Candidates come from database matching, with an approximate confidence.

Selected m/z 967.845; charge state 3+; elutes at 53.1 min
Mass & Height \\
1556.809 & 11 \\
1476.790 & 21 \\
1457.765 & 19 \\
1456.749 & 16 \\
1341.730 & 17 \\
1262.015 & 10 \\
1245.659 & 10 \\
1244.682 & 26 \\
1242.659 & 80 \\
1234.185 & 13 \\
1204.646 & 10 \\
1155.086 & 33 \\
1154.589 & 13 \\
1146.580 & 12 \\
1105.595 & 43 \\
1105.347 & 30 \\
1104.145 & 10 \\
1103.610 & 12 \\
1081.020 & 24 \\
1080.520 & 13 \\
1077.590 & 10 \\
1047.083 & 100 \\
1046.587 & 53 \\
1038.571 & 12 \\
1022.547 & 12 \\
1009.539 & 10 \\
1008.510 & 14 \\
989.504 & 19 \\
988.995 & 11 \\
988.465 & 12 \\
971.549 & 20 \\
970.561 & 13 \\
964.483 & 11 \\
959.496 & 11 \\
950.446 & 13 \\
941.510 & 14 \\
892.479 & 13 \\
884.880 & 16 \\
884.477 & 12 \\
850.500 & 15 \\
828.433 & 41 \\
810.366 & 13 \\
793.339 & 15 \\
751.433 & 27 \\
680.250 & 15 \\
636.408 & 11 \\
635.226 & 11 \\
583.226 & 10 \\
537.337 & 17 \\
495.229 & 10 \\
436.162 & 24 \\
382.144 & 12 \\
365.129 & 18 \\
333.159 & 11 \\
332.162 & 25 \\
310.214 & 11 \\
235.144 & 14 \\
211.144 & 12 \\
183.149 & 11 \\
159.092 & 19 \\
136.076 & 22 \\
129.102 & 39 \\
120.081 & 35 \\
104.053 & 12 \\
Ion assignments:
828.433,y7
941.510,y8
1242.659,y11
1341.730,y12
1456.749,y13
1046.587,y19 2+
884.477,y24 3+
365.129,b3
436.162,b4
583.226,b5
810.366,b7
680.250,b6-NH3
793.339,b7-NH3
310.214,internal PLV
537.337,internal PLVNL
636.408,internal PLVNLV
120.081,imm F
1047.083,y19 2+ M+1
Peptide call: FCNAFNIPLVNLVDVPGFLPGKNQER [90%]
PTMs: none
Elemental formula: C133H205N35O36S
Calculated monoisotopic mass: 2900.5007 Da
Cleavages seen: 10 of 25
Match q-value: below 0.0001
Source protein: Carboxyl transferase (Amuc_0201, B2UM96)

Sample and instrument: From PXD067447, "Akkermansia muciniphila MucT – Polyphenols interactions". The specimen is from Akkermansia muciniphila ATCC BAA-835. Sample details: strain: MucT (ATCC BAA-835); material: cells; medium: basal medium; treatment: vehicle control; time: 12 h. The enzyme used for digestion was trypsin. The fragmentation method was HCD, and the measurements were made on Orbitrap Exploris 480.